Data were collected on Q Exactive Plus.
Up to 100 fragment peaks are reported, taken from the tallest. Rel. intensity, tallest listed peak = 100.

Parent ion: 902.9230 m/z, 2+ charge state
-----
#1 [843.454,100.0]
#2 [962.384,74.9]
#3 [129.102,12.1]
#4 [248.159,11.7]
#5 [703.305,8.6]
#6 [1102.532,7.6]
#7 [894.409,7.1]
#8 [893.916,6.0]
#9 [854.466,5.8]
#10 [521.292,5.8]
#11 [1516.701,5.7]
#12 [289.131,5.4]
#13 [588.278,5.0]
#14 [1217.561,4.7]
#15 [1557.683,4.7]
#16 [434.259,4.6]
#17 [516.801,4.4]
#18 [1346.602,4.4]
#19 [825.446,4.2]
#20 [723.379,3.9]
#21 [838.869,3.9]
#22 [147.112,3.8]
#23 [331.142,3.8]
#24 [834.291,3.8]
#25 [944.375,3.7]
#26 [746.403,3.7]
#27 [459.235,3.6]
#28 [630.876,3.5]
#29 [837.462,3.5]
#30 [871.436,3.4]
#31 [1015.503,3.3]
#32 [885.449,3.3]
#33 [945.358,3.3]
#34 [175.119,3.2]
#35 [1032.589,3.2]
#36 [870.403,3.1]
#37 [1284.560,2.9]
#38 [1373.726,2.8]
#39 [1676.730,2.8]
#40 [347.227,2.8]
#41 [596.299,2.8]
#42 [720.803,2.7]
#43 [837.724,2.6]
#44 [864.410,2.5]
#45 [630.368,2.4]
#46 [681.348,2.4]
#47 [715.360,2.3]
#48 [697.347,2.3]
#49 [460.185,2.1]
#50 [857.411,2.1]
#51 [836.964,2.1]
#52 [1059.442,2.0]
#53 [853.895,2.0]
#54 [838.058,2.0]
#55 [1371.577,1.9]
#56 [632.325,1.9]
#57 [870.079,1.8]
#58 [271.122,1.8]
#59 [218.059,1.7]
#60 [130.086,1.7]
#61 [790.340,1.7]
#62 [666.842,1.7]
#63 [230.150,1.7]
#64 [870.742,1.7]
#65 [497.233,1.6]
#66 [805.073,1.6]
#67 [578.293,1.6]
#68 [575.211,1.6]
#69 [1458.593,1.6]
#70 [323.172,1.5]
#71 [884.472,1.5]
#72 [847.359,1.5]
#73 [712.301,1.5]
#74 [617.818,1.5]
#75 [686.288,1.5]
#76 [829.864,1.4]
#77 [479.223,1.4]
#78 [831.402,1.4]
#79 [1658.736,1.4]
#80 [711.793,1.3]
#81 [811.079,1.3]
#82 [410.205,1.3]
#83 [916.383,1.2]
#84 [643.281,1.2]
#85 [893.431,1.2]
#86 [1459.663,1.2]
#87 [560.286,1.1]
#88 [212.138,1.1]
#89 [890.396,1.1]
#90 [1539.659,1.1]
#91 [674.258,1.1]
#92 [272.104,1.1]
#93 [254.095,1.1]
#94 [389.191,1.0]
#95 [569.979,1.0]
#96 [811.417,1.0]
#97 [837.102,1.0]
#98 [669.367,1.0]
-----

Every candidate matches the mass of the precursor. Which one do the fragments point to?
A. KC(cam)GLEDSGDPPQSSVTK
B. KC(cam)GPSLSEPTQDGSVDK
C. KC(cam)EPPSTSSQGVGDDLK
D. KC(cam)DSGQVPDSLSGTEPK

KC(cam)GLEDSGDPPQSSVTK, labeled A.

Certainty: 99%
Annotation: y1-H2O (129.10), y1-NH3 (130.09), y1 (147.11), C(cam)G internal (218.06), y2-H2O (230.15), y2 (248.16), b2-H2O (271.12), b2-NH3 (272.10), b2 (289.13), PPQ internal (323.17), C(cam)GL internal (331.14), y3 (347.23), PPQS internal (410.21), y4 (434.26), b4 (459.24), C(cam)GLE internal (460.19), PPQSS internal (497.23), y5 (521.29), a5 (560.29), b5 (588.28), PPQSSV internal (596.30), y6-NH3 (632.33), b13(2+) (686.29), b6 (703.31), b14-H2O(2+) (720.80), y7 (746.40), b7 (790.34), y8-H2O (825.45), b16(2+) (829.86), y16(2+) (838.87), y8 (843.45), b8 (847.36), p-H2O(2+) (893.92), p-NH3(2+) (894.41), b9-H2O (944.38), b9-NH3 (945.36), b9 (962.38), y10 (1015.50), b10 (1059.44), y11 (1102.53), y12 (1217.56), b12 (1284.56), y13 (1346.60), b13 (1371.58), b14 (1458.59), y14 (1459.66), y15 (1516.70), b15-H2O (1539.66), b15 (1557.68), b16 (1658.74), y16 (1676.73)